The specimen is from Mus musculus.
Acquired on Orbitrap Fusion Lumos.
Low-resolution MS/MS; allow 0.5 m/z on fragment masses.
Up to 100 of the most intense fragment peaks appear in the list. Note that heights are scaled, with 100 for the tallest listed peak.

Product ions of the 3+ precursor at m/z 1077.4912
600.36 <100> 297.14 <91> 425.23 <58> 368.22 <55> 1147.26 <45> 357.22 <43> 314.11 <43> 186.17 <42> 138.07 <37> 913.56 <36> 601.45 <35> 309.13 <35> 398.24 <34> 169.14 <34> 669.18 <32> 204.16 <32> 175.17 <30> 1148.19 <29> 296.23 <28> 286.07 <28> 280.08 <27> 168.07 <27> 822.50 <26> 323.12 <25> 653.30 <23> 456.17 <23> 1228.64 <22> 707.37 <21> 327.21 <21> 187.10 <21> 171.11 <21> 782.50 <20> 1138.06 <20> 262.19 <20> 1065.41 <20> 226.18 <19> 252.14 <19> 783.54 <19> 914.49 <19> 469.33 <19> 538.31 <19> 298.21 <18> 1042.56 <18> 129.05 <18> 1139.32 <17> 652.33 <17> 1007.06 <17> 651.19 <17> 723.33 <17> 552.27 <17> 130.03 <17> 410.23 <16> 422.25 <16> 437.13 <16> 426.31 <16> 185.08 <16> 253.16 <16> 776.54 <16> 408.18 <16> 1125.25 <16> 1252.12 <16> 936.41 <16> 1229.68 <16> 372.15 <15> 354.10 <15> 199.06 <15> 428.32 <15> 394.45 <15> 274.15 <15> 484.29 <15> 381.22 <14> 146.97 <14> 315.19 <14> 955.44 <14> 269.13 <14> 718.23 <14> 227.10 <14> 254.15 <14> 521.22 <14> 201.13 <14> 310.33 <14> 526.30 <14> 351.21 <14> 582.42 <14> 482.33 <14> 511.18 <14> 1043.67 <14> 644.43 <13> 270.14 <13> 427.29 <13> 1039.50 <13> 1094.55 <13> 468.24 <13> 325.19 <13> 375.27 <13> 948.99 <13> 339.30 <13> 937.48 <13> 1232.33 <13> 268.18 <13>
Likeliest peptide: unknown